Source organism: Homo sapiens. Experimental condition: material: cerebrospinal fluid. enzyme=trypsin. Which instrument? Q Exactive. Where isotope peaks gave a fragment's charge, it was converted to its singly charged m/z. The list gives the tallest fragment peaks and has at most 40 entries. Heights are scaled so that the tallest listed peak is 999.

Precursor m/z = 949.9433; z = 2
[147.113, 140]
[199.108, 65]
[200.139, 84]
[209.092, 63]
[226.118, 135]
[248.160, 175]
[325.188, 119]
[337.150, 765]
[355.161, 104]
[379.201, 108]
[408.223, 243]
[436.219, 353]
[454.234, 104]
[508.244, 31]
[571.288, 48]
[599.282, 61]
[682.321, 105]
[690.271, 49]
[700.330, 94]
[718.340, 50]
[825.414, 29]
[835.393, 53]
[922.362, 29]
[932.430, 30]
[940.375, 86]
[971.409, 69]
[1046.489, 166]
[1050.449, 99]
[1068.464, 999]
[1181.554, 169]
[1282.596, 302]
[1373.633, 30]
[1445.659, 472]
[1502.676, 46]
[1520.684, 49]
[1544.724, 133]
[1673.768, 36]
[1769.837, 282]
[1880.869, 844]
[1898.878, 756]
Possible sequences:
#1 EPQVYTLPPSQEEMTK and a sodium ion in place of a proton (+21.982 Da), position not fixed by the fragments (confidence 0.90)
Protein: Immunoglobulin heavy constant gamma 4 (IGHG4, P01861) | Position in protein: 225-240 | Species: Homo sapiens | Precursor neutral mass: 1897.872 Da
Interpreted peaks:
* 147.113 = y(1)+
* 199.108 = a(2)+
* 209.092 = b(2)-H2O+
* 226.118 = int. PQ
* 248.160 = y(2)+
* 325.188 = int. PQV
* 337.150 = b(3)-H2O+
* 355.161 = b(3)+
* 379.201 = y(3)+
* 436.219 = b(4)-H2O+
* 454.234 = b(4)+
* 508.244 = y(4)+
* 599.282 = b(5)-H2O+
* 690.271 = int. PPSQE(na)E
* 700.330 = b(6)-H2O+
* 718.340 = b(6)+
* 971.409 = y(8)+
* 1050.449 = y(9)-H2O+
* 1068.464 = y(9)+
* 1181.554 = y(10)+
* 1282.596 = y(11)+
* 1373.633 = b(12)-H2O+
* 1445.659 = y(12)+
* 1502.676 = b(13)-H2O+
* 1520.684 = b(13)+
* 1544.724 = y(13)+
* 1769.837 = y(15)+
* 1898.878 = parent+